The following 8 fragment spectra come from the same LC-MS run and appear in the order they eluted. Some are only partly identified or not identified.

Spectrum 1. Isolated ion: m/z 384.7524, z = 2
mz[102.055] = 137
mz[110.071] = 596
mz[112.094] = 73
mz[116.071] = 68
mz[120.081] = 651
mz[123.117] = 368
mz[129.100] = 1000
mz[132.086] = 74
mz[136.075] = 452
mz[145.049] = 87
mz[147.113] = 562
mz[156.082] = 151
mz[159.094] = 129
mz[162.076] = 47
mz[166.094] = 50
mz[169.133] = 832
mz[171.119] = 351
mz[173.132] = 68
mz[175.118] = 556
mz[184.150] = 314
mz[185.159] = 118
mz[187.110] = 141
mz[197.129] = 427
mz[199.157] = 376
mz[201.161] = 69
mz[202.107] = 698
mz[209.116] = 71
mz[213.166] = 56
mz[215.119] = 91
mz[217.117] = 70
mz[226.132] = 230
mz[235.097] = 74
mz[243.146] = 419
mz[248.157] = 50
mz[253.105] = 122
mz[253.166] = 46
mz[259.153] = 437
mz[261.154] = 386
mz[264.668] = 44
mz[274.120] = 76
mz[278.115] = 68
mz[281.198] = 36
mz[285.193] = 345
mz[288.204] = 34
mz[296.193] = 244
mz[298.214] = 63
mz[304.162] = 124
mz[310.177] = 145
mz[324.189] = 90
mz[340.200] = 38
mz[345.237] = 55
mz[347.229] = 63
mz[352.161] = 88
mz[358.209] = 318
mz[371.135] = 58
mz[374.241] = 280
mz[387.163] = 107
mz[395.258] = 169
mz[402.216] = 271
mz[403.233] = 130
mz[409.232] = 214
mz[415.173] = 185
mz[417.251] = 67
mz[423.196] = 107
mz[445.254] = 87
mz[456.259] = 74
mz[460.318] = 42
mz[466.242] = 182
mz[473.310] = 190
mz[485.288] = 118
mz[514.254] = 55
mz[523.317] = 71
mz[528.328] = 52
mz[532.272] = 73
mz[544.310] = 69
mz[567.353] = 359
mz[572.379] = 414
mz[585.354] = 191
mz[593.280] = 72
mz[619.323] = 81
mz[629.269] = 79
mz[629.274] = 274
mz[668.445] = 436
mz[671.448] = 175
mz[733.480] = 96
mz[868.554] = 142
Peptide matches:
1. PVVVINK (secure, 99%)
Bonds covered: 6 of 6
Order not fixed by the main ion series: none
Peak labels:
- 147.11: y1 +K
- 261.15: y2 +N
- 374.24: y3 +I
- 473.31: y4 +V
- 572.38: y5 +V
- 671.45: y6 +V
- 197.13: b2 +PV
- 296.19: b3 +V
- 395.26: b4 +V
- 243.15: y2-18
- 169.13: a2
- 298.21: VVV internal

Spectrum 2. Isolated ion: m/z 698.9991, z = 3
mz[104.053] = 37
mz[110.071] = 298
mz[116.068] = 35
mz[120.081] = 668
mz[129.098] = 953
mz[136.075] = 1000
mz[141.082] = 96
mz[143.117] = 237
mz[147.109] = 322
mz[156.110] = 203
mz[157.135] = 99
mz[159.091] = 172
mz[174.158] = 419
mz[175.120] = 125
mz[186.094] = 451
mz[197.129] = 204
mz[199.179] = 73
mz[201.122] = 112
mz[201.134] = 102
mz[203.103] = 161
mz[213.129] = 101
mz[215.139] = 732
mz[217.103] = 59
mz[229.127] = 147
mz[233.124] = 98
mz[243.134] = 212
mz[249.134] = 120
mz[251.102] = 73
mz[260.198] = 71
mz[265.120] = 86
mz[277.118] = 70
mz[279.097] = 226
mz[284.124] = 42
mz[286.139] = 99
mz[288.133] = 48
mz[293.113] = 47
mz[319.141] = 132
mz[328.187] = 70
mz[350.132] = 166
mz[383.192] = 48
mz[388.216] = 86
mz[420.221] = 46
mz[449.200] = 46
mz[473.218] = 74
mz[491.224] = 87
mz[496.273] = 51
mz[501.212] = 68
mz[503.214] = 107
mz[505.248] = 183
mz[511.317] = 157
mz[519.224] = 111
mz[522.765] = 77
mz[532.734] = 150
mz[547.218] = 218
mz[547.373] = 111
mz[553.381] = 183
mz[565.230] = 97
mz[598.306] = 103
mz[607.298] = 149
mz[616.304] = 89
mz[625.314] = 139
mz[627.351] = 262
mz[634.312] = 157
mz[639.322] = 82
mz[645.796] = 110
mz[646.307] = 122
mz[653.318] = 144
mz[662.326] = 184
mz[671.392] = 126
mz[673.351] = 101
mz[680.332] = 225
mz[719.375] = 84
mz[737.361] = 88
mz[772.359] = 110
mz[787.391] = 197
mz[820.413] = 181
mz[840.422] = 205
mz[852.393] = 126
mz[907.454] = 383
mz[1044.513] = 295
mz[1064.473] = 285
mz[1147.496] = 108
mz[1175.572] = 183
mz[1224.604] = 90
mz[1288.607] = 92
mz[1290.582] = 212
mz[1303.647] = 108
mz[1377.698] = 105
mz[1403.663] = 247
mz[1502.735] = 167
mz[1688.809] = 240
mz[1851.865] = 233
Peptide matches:
1. EIYDAVLDMHSTAMEQIK via the M+1 peak (secure, 99%)
Bonds covered: 11 of 17
Order not fixed by the main ion series: E1-I2, D8-M9, A13-Q16, I17-K18
Peak labels:
- 260.20: y2 +IK
- 719.38: y6
- 820.41: y7 +T
- 907.45: y8 +S
- 1044.51: y9 +H
- 522.77: y9^2
- 1290.58: y11 +DM
- 645.80: y11^2
- 1403.66: y12 +L
- 1502.74: y13 +V
- 787.39: y14^2 +A
- 1688.81: y15 +D
- 1851.87: y16 +Y
- 243.13: b2 +EI
- 503.21: b4-18
- 215.14: a2
- 286.14: DAV internal
- 328.19: VLD internal
- 350.13: YDA internal
- 449.20: YDAV internal
- 104.05: imm. M
- 110.07: imm. H
- 136.08: imm. Y

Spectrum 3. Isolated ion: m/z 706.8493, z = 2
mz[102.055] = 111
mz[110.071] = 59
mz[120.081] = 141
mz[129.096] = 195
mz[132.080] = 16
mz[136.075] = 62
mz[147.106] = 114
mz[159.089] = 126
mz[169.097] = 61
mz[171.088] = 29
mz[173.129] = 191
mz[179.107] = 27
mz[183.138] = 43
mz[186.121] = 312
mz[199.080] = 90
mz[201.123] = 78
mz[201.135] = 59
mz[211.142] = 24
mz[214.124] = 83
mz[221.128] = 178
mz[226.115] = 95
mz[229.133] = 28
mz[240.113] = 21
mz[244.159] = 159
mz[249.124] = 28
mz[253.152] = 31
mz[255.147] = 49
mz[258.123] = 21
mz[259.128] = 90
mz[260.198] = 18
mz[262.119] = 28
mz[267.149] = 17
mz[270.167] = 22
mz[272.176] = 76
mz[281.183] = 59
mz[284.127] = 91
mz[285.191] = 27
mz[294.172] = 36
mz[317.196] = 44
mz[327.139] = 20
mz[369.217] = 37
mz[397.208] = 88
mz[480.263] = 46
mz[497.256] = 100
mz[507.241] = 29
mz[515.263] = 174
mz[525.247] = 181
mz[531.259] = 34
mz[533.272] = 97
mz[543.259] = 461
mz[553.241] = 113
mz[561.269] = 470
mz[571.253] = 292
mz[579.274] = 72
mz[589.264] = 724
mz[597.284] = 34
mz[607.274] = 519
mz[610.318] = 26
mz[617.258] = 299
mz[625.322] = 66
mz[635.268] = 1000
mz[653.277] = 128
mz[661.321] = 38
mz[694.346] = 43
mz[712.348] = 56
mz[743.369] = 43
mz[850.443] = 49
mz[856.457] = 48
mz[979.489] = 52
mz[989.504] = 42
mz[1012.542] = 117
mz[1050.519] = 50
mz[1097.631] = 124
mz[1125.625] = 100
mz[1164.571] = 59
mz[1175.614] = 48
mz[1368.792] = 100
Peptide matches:
1. TFNAEQIEWFK (uncertain, 45%)
Peak labels:
- 480.26: y3 +WFK
- 850.44: y6 +QIE
- 979.49: y7 +E
- 1050.52: y8 +A
- 1164.57: y9 +N
- 249.12: b2 +TF
- 221.13: a2
- 102.06: imm. E
- 120.08: imm. F
- 159.09: imm. W

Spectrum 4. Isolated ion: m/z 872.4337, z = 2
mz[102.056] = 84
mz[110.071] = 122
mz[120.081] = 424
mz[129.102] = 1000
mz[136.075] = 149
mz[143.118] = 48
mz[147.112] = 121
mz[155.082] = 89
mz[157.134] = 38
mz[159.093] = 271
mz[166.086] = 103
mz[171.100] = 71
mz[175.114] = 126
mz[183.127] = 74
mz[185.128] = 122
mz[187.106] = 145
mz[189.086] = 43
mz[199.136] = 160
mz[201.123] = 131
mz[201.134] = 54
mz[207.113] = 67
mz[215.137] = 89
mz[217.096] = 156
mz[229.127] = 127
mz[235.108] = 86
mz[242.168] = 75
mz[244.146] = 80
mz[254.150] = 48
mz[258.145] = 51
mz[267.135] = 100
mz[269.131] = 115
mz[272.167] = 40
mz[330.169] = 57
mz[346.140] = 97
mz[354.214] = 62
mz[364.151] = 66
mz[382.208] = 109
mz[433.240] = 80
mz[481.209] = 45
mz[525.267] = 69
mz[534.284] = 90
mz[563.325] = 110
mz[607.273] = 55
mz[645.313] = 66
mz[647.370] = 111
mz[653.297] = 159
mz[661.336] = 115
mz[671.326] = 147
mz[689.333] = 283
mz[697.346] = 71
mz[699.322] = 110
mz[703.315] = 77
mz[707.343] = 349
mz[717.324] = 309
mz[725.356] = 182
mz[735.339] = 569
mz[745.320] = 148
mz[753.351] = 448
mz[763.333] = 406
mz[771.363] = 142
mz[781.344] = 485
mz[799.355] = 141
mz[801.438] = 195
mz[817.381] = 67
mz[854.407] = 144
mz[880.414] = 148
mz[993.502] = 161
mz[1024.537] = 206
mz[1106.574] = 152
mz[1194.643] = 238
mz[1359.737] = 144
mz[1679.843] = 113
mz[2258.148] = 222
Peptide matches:
1. FSEWGIDYVLTASQK (secure, 99%)
Bonds covered: 8 of 14
Order not fixed by the main ion series: F1-S2, G5-I6, D7-V9, A12-Q14
Peak labels:
- 147.11: y1 +K
- 433.24: y4 +ASQ
- 534.28: y5 +T
- 647.37: y6 +L
- 1024.54: y9 +DYV
- 1194.64: y11 +GI
- 235.11: b2 +FS
- 364.15: b3 +E
- 129.10: y1-18
- 258.15: y2-17
- 217.10: b2-18
- 346.14: b3-18
- 207.11: a2
- 102.06: imm. E
- 120.08: imm. F
- 136.08: imm. Y
- 159.09: imm. W

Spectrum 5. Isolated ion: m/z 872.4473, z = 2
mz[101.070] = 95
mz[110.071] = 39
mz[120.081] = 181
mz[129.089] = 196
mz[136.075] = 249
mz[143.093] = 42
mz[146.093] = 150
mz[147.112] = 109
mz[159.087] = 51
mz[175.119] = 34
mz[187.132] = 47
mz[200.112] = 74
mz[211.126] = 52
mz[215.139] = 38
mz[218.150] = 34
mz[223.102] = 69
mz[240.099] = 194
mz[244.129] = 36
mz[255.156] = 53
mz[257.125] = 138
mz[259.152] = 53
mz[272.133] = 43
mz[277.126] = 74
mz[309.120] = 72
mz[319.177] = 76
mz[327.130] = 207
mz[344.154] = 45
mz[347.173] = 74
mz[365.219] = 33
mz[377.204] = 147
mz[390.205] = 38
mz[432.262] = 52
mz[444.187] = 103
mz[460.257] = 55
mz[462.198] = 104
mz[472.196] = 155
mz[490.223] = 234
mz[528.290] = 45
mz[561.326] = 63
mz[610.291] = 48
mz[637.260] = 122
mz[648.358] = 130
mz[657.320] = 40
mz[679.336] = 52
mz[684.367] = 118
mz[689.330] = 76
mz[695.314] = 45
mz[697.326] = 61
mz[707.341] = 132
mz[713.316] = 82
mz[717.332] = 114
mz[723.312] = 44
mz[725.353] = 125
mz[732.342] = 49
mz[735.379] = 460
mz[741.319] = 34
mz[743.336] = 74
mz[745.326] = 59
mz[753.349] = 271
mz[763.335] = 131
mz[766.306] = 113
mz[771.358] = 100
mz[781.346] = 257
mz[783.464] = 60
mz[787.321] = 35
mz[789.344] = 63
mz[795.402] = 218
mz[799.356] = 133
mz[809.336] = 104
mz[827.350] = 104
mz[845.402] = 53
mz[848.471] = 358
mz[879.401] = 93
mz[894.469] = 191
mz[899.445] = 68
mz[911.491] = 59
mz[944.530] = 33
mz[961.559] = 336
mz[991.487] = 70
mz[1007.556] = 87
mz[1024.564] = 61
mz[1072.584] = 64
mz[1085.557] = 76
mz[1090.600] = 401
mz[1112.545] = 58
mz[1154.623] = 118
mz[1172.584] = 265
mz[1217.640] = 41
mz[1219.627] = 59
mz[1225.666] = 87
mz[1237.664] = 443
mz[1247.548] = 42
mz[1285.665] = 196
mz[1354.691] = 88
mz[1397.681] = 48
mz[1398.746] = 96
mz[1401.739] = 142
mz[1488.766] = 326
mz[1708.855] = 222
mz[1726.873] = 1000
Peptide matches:
1. QQSYFELLSSALTEK (secure, 99%)
Bonds covered: 11 of 14
Order not fixed by the main ion series: A11-L12, T13-E14
Peak labels:
- 147.11: y1 +K
- 377.20: y3 +TE
- 561.33: y5 +AL
- 648.36: y6 +S
- 735.38: y7 +S
- 848.47: y8 +L
- 961.56: y9 +L
- 1090.60: y10 +E
- 1237.66: y11 +F
- 257.13: b2 +QQ
- 344.15: b3 +S
- 944.53: y9-17
- 1072.58: y10-18
- 240.10: b2-17
- 327.13: b3-17
- 637.26: b5-17
- 766.31: b6-17
- 879.40: b7-17
- 991.49: b8-18
- 101.07: a1
- 390.21: FEL internal
- 120.08: imm. F
- 136.08: imm. Y

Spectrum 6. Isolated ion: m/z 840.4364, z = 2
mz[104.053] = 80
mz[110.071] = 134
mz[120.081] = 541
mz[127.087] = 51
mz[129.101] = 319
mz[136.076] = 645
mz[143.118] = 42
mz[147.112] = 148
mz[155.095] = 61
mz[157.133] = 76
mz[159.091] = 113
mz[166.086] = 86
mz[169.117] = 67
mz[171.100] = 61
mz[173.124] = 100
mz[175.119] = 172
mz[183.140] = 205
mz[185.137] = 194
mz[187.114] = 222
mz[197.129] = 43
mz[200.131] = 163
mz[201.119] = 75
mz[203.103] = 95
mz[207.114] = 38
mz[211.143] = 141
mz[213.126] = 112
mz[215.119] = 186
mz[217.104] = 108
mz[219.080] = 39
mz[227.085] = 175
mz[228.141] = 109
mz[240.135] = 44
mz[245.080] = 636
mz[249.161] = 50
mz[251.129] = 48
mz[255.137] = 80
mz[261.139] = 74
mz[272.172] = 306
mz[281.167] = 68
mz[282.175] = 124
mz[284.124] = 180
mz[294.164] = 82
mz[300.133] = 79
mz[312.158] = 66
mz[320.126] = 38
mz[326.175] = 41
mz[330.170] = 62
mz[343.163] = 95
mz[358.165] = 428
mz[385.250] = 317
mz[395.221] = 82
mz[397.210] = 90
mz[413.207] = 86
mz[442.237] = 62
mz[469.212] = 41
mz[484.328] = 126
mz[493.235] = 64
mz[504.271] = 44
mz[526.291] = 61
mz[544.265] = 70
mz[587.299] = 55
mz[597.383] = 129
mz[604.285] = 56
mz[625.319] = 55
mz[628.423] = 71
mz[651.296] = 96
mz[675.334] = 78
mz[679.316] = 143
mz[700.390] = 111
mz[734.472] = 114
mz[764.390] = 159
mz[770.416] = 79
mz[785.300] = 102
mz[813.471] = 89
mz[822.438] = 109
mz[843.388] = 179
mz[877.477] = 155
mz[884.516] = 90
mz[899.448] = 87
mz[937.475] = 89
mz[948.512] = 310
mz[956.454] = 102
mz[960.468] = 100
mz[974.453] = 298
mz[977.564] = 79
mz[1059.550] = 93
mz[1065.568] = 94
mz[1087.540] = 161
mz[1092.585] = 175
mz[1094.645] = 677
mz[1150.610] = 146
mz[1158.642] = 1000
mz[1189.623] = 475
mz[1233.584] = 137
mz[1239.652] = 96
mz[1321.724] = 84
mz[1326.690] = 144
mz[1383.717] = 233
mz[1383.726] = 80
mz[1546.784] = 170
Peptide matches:
1. EDLYPLALLM[Oxidation]DELK via the M+1 peak (secure, 98%)
Bonds covered: 9 of 13
Order not fixed by the main ion series: E1-D2, P5-L6, D11-L13
Peak labels:
- 147.11: y1 +K
- 504.27: y4 +DEL
- 651.30: y5 +M[Oxidation]
- 764.39: y6 +L
- 877.48: y7 +L
- 948.51: y8 +A
- 1158.64: y10 +PL
- 1321.72: y11 +Y
- 245.08: b2 +ED
- 358.17: b3 +L
- 700.39: y6-64
- 884.52: y8-64
- 330.17: a3
- 104.05: imm. M
- 136.08: imm. Y

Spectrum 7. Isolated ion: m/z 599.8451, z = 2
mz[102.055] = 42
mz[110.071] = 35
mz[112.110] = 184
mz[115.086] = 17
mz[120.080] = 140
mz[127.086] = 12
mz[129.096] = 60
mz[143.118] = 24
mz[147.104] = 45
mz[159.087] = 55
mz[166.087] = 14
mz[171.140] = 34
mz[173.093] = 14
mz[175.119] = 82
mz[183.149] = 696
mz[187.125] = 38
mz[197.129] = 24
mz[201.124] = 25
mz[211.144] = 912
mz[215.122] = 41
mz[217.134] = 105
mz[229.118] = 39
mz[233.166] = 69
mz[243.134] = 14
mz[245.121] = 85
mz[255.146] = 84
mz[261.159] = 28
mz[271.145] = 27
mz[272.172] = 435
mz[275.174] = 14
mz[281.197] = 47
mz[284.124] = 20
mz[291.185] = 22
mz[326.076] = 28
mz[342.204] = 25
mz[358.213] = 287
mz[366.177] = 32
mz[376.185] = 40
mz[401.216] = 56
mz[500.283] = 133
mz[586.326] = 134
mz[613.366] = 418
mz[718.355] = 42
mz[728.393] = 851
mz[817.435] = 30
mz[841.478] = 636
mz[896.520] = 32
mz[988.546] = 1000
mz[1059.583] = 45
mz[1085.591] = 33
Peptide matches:
1. [Delta:H(2)C(2)]-LAFIDLVEPR (probable, 85%)
Bonds covered: 9 of 9
Order not fixed by the main ion series: none
Peak labels:
- 175.12: y1 +R
- 272.17: y2 +P
- 401.22: y3 +E
- 500.28: y4 +V
- 613.37: y5 +L
- 728.39: y6 +D
- 841.48: y7 +I
- 988.55: y8 +F
- 1059.58: y9 +A
- 211.14: b2 +[Delta:H(2)C(2)]-LA
- 358.21: b3 +F
- 586.33: b5 +ID
- 255.15: y2-17
- 112.11: a1
- 183.15: a2
- 201.12: ID-28 internal
- 229.12: ID internal
- 233.17: FI-28 internal
- 261.16: FI internal
- 342.20: IDL internal
- 376.19: FID internal
- 102.06: imm. E
- 120.08: imm. F

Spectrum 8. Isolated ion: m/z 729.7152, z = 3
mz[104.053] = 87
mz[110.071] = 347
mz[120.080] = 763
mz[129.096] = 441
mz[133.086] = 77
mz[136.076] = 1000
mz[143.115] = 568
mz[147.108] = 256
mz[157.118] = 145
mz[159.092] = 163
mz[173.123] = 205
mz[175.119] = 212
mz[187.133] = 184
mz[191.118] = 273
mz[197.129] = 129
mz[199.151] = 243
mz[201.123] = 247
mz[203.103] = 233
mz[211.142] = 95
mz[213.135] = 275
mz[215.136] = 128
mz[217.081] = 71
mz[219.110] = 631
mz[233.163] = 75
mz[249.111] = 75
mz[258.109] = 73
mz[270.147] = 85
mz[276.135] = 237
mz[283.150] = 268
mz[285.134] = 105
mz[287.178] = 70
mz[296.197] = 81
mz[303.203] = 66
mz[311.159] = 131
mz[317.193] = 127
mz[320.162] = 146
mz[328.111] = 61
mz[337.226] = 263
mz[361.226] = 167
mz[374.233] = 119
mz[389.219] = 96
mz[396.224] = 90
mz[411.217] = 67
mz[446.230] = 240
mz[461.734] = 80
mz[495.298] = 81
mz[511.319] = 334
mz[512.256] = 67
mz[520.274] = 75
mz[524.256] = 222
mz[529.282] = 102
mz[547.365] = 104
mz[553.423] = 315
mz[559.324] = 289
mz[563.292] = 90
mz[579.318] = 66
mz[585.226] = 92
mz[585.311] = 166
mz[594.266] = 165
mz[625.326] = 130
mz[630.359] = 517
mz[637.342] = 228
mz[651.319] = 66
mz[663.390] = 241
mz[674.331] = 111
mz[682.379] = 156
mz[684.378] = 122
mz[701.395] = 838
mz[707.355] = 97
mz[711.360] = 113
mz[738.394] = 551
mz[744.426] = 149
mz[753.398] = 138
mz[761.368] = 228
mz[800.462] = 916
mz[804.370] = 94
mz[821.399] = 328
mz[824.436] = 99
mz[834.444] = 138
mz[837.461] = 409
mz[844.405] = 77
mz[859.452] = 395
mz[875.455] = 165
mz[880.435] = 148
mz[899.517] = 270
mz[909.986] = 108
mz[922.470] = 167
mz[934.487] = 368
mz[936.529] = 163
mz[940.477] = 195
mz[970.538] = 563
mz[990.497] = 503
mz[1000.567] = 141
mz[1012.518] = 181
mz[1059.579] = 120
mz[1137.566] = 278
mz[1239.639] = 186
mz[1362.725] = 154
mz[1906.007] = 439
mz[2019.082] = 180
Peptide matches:
1. AFGIPVNTFSSEVVTLWYR via the M+1 peak (secure, 98%)
Bonds covered: 10 of 18
Order not fixed by the main ion series: A1-F2, P5-F9, S10-E12, W17-Y18
Peak labels:
- 175.12: y1 +R
- 524.26: y3 +WY
- 637.34: y4 +L
- 738.39: y5 +T
- 837.46: y6 +V
- 936.53: y7 +V
- 1239.64: y10 +SSE
- 219.11: b2 +AF
- 276.14: b3 +G
- 389.22: b4 +I
- 191.12: a2
- 361.23: a4
- 120.08: imm. F
- 136.08: imm. Y
- 159.09: imm. W

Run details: Enzyme used for proteolysis: trypsin.